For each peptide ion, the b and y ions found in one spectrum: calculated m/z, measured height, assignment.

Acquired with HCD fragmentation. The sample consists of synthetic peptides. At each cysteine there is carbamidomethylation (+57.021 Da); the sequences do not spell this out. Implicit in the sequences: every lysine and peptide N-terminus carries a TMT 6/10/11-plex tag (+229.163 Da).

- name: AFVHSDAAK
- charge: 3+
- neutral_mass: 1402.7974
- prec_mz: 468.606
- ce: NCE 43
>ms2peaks
301.207 410 <b_1>
342.705 60 <b_4^2+>
376.276 240 <y_1>
386.221 40 <b_5^2+>
429.238 10 <y_6^2+>
443.735 80 <b_6^2+>
447.313 220 <y_2>
448.276 999 <b_2>
479.253 10 <b_7^2+>
518.350 250 <y_3>
547.344 659 <b_3>
633.377 110 <y_4>
720.409 140 <y_5>
857.468 10 <y_6>
886.462 10 <b_6>

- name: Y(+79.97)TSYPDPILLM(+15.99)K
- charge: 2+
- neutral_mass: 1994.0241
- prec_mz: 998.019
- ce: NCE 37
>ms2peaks
376.276 599 <y_1>
473.200 529 <b_1>
523.311 130 <y_2>
574.248 270 <b_2>
636.395 120 <y_3>
661.280 320 <b_3>
749.479 80 <y_4>
824.343 599 <b_4>
921.396 20 <b_5>
959.616 200 <y_6>
1036.423 999 <b_6>
1133.475 10 <b_7>
1171.696 60 <y_8>
1246.559 90 <b_8>
1359.644 50 <b_9>
1472.728 20 <b_10>

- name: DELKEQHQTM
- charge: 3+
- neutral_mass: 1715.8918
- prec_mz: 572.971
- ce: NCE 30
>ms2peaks
150.058 285 <y_1>
251.106 102 <y_2>
345.197 82 <b_1>
379.165 61 <y_3>
472.794 163 <b_4^2+>
474.240 41 <b_2>
516.224 41 <y_4>
537.316 428 <b_5^2+>
601.345 999 <b_6^2+>
669.875 938 <b_7^2+>
733.904 122 <b_8^2+>

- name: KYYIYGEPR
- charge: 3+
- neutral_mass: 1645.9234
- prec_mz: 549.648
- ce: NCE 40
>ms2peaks
175.119 340 <y_1>
272.172 999 <y_2>
294.218 110 <b_1^2+>
375.749 180 <b_2^2+>
457.281 480 <b_3^2+>
513.823 260 <b_4^2+>
587.428 50 <b_1>
595.355 160 <b_5^2+>
621.299 110 <y_5>
623.865 210 <b_6^2+>
688.387 130 <b_7^2+>
734.383 70 <y_6>
750.491 40 <b_2>
897.446 60 <y_7>
913.555 60 <b_3>
1026.639 30 <b_4>
1060.510 80 <y_8>

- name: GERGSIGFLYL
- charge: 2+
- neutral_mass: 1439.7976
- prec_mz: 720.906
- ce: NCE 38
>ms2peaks
132.102 40 <y_1>
287.192 10 <b_1>
295.165 410 <y_2>
358.698 50 <b_5^2+>
415.240 40 <b_6^2+>
416.234 30 <b_2>
443.751 230 <b_7^2+>
517.285 999 <b_8^2+>
572.335 30 <b_3>
573.827 929 <b_9^2+>
612.339 20 <y_5>
655.359 330 <b_10^2+>
716.389 20 <b_5>
812.455 50 <y_7>
829.473 20 <b_6>
869.477 190 <y_8>
886.494 120 <b_7>
1025.578 20 <y_9>
1033.563 310 <b_8>
1146.647 190 <b_9>
1309.710 10 <b_10>

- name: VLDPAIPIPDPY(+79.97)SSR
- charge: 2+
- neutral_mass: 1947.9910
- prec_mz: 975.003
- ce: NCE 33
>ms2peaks
175.119 40 <y_1>
262.151 20 <y_2>
329.239 170 <b_1>
349.183 20 <y_3>
442.323 110 <b_2>
557.350 979 <b_3>
654.402 20 <b_4>
689.265 999 <y_5>
725.440 160 <b_5>
838.524 340 <b_6>
901.345 120 <y_7>
1048.660 70 <b_8>
1111.482 210 <y_9>
1224.566 20 <y_10>
1260.740 150 <b_10>
1392.656 270 <y_12>
1507.683 10 <y_13>
1620.767 20 <y_14>

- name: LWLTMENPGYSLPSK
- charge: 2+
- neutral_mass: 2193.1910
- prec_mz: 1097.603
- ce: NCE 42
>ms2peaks
343.254 999 <b_1>
376.276 330 <y_1>
463.308 100 <y_2>
529.334 649 <b_2>
560.361 949 <y_3>
642.418 360 <b_3>
673.445 100 <y_4>
743.465 290 <b_4>
760.477 80 <y_5>
874.506 100 <b_5>
923.540 20 <y_6>
980.561 10 <y_7>
1003.548 130 <b_6>
1077.614 60 <y_8>
1117.591 80 <b_7>
1271.666 10 <b_9>

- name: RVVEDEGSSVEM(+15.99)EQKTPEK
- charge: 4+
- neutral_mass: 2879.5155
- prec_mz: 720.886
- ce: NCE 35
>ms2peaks
193.639 34 <b_1^2+>
292.708 17 <b_3^2+>
301.689 85 <y_3^2+>
357.229 119 <b_4^2+>
376.276 237 <y_1>
386.271 34 <b_1>
414.742 999 <b_5^2+>
479.264 203 <b_6^2+>
505.318 85 <y_2>
507.775 135 <b_7^2+>
530.842 152 <y_5^2+>
551.291 220 <b_8^2+>
602.371 863 <y_3>
644.341 203 <b_10^2+>
659.393 254 <y_7^2+>
703.419 305 <y_4>
708.862 356 <b_11^2+>
713.451 51 <b_4>
726.709 51 <b_15^3+>
732.910 102 <y_8^2+>
760.391 68 <b_16^3+>
782.380 51 <b_12^2+>
797.432 135 <y_9^2+>
828.478 152 <b_5>
890.482 51 <y_11^2+>
933.998 34 <y_12^2+>
957.520 85 <b_6>
962.509 51 <y_13^2+>
1014.542 68 <b_7>
1027.030 68 <y_14^2+>
1060.677 34 <y_5>
1084.543 51 <y_15^2+>
1101.574 51 <b_8>
1188.606 135 <b_9>
1287.674 68 <b_10>
1416.717 51 <b_11>

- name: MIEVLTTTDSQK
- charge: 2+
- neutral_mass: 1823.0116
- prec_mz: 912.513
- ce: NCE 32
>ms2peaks
361.211 759 <b_1>
376.276 390 <y_1>
474.295 490 <b_2>
504.334 140 <y_2>
591.366 999 <y_3>
603.337 919 <b_3>
702.406 739 <b_4>
706.393 180 <y_4>
807.441 250 <y_5>
815.490 539 <b_5>
908.489 330 <y_6>
916.538 220 <b_6>
1009.536 539 <y_7>
1017.585 70 <b_7>
1118.633 30 <b_8>
1122.620 450 <y_8>
1221.689 220 <y_9>
1233.660 270 <b_9>
1320.692 30 <b_10>
1350.731 220 <y_10>
1448.750 40 <b_11>
1463.815 180 <y_11>

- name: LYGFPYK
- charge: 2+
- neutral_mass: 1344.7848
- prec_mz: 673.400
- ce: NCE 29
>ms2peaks
343.254 549 <b_1>
376.276 230 <y_1>
506.318 310 <b_2>
539.339 20 <y_2>
563.339 230 <b_3>
636.392 999 <y_3>
710.407 659 <b_4>
783.460 130 <y_4>
807.460 20 <b_5>
840.482 370 <y_5>
970.524 80 <b_6>
1003.545 669 <y_6>

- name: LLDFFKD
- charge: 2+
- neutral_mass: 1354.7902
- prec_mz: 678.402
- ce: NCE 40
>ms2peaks
343.254 679 <b_1>
456.338 270 <b_2>
491.303 310 <y_2>
571.365 999 <b_3>
611.884 90 <b_6^2+>
638.371 220 <y_3>
718.434 260 <b_4>
785.440 490 <y_4>
865.502 190 <b_5>
900.466 190 <y_5>
1013.551 200 <y_6>